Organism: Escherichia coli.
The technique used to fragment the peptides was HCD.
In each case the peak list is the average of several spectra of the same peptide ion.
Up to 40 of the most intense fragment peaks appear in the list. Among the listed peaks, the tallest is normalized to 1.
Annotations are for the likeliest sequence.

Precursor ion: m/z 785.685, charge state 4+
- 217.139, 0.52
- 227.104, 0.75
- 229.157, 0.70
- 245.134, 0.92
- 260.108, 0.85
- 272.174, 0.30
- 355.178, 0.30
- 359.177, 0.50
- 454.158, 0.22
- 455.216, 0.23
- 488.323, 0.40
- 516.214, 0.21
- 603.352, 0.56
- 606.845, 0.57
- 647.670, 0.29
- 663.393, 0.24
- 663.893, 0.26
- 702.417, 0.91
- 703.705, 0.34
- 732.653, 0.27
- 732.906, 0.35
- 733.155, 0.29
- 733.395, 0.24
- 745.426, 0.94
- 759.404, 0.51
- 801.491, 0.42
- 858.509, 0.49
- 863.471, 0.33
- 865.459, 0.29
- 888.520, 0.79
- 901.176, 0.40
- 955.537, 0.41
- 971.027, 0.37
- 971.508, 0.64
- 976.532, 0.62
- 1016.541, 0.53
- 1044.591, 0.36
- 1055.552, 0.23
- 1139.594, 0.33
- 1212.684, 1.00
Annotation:
488.323  y4+
603.352  y5+ +D
702.417  y6+ +V
801.491  y7+ +V
888.520  y8+ +S
863.471  y24+++
901.176  y25+++ +L
976.532  y27+++ +PE
732.653  y27++++
455.216  internal PELN(+0.98)
732.906  y27++++ M+1
733.155  y27++++ M+2
733.395  y27++++ M+3
Proposed sequence: VLPELN(+0.98)GKLTGM(+15.99)AFRVPTPNVSVVDLTVR (0.75); VLPELNGKLTGM(+15.99)AFRVPTPN(+0.98)VSVVDLTVR (0.10)
The site of the modification is ambiguous.
Source protein: Glyceraldehyde-3-phosphate dehydrogenase A (gapA, P0A9B2)
Species: Escherichia coli